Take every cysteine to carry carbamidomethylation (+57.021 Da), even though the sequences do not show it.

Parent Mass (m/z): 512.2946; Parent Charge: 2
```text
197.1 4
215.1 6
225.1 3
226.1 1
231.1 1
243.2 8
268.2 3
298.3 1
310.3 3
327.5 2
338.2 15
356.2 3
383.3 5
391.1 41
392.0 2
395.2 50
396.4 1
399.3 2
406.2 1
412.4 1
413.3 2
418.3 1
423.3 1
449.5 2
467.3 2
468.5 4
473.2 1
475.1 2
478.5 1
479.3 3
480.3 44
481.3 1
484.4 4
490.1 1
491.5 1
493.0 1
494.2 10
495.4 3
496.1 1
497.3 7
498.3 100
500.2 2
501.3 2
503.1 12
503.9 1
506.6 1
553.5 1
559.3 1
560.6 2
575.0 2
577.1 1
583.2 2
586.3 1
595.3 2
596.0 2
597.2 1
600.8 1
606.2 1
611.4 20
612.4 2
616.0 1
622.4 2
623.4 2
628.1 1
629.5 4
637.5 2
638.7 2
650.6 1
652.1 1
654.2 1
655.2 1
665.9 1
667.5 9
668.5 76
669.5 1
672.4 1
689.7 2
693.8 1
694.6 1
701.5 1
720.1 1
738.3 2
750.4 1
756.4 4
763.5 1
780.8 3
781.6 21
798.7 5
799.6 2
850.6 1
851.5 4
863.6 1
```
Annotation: 268.2 = y_2, 383.3 = y_3, 498.3 = y_4, 611.4 = y_5, 668.5 = y_6, 781.6 = y_7, 391.1 = y_7^2, 243.2 = b_2, 356.2 = b_3, 756.4 = b_7, 225.1 = b_2-H2O, 338.2 = b_3-H2O, 395.2 = b_4-H2O, 623.4 = b_6-H2O, 851.5 = b_8-H2O, 215.1 = a_2, 503.1 = precursor-H2O^2, 396.4 = b_4-H2O iso1, 612.4 = y_5 iso1, 669.5 = y_6 iso1
Shortlist:
1. ELLGLDDLK(+8.01) (confidence 0.99)
Mods: a heavy SILAC label on K9
Monoisotopic mass: 1022.5739 Da
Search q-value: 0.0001
Observed mass: 1022.575 Da

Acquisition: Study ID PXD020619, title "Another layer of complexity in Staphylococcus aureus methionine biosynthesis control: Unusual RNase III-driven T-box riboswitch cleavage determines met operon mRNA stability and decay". The sample originates from Staphylococcus aureus subsp. aureus str. Newman. The sample was digested using trypsin. Fragmentation | CID. Fragment tolerance: 0.5 m/z.